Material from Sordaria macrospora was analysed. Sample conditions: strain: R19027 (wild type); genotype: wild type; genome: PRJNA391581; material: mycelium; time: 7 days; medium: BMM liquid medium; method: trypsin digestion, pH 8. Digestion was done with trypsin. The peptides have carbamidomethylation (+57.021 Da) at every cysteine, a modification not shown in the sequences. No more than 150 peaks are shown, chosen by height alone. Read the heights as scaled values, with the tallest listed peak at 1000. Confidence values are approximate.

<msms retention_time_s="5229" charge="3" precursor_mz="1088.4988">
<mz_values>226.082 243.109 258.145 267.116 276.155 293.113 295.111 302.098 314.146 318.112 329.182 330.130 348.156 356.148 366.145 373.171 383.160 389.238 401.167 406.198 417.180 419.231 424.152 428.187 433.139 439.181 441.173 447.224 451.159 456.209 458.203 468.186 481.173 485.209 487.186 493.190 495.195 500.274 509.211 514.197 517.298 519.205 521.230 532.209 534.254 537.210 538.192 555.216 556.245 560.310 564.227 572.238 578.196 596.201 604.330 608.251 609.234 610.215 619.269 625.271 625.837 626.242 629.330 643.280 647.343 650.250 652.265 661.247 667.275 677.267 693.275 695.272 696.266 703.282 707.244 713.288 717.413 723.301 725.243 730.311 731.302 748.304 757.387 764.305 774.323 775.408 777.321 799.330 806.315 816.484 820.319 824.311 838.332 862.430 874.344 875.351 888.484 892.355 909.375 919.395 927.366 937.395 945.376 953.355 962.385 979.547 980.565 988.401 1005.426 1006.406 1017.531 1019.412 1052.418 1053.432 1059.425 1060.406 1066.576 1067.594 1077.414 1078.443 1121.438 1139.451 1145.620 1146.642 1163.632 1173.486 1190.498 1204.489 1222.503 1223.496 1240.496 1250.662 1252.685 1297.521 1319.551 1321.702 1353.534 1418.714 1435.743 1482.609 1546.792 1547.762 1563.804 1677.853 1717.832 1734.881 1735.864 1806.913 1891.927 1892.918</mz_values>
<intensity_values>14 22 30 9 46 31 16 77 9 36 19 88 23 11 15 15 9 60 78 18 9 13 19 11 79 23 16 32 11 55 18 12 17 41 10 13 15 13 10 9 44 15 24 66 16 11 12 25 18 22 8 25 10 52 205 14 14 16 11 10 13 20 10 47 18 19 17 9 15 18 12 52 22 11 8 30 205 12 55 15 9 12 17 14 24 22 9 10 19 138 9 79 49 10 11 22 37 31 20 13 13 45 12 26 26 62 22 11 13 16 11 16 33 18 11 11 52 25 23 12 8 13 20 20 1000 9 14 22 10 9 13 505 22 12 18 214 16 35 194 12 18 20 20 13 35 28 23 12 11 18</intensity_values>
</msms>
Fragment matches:
- 243.109: NQ internal
- 258.145: y2-H2O
- 267.116: MY-CO internal
- 276.155: y2
- 293.113: YE internal
- 295.111: MY internal
- 302.098: DDA internal
- 314.146: QNA internal
- 318.112: DAM internal
- 329.182: LSQ internal
- 330.130: b3
- 348.156: PSY internal
- 366.145: AMY internal
- 373.171: a4
- 383.160: b4-H2O
- 389.238: y3
- 401.167: b4
- 406.198: YEL internal
- 424.152: MYE internal
- 428.187: NQNA internal
- 433.139: DDAM internal
- 447.224: PSYV internal
- 481.173: DAMY internal
- 495.195: AMYE internal
- 500.274: y4-NH3
- 514.197: b5-H2O
- 517.298: y4
- 532.209: b5
- 560.310: PSYVL internal
- 604.330: y5
- 625.837: y11^2
- 647.343: PSYVLS internal
- 667.275: a6
- 677.267: b6-H2O
- 695.272: b6
- 717.413: y6
- 816.484: y7
- 824.311: b7
- 919.395: b8-H2O
- 937.395: b8
- 979.547: y8
- 1052.418: b9
- 1066.576: y9
- 1121.438: b10-H2O
- 1139.451: b10
- 1145.620: y10-H2O
- 1163.632: y10
- 1222.503: b11-H2O
- 1223.496: b11-H2O 13C
- 1240.496: b11
- 1250.662: y11
- 1321.702: y12
- 1353.534: b12-H2O
- 1418.714: y13-NH3
- 1435.743: y13
- 1546.792: y14-NH3
- 1563.804: y14
- 1677.853: y15
- 1717.832: y16-NH3
- 1734.881: y16
- 1892.918: y18
Sequences that fit:
1. VDDAMYELDSTMSAGNQNASPSYVLSQIEK - high
Modified residues: none
Monoisotopic mass: 3262.4646 Da
Mass error: +3.1 ppm
Bond coverage: 25 of 29
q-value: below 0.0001
Protein's organism: Sordaria macrospora
Measured neutral mass: 3262.475 Da
Order not shown by the fragments: V1-D3, S13-A14, E29-K30